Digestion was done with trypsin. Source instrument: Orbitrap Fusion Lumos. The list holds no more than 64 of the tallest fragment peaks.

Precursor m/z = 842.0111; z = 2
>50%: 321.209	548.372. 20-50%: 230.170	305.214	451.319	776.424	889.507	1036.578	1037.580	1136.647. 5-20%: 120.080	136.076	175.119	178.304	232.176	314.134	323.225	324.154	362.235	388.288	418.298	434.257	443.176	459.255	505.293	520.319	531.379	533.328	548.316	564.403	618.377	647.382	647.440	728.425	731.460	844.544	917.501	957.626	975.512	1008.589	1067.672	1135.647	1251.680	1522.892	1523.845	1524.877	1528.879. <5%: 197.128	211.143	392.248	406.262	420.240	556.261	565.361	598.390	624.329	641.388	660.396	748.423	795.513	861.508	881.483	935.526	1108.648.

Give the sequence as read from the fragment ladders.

The neutral mass calculated from the precursor m/z 842.0111 and charge 2+ is 1682.008 Da.

The y ions, taken from the C-terminus, build up from water plus a proton (19.018):
y1 451.319: +432.301 = K(+304.21)
y2 548.372: +97.053 = P
y3 647.440: +99.068 = V
Last y -> MH+ (whole peptide): 1035.57 = an unread stretch

We read the b series from the N-terminus, starting from a proton (1.007):
b1 362.235: +361.228 = G with the terminal +304.21
b2 548.316: +186.081 = W
b3 647.382: +99.066 = V
b4 776.424: +129.042 = E
b5 889.507: +113.083 = L/I
b6 1036.578: +147.071 = F
b7 1135.647: +99.069 = V
Gap between the last b ion and the whole peptide (MH+, less water): 529.36 = a gap (could be K(+304.21) + P, in either order)

The peptide that matches is [TMTpro]-GWVELFVPK[TMTpro], with a calculated mass of 1682.005 Da. These steps cannot tell L from I.

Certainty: 99%
Peaks accounted for: 548.372 [y2]; 451.319 [y1]; 776.424 [b4]; 889.507 [b5]; 305.214 [cleaved tag]; 1036.578 [b6]; 647.382 [b3]; 362.235 [b1]; 548.316 [b2]; 647.440 [y3]; 1135.647 [b7]; 120.080 [F immonium]; 520.319 [a2]; 861.508 [a5]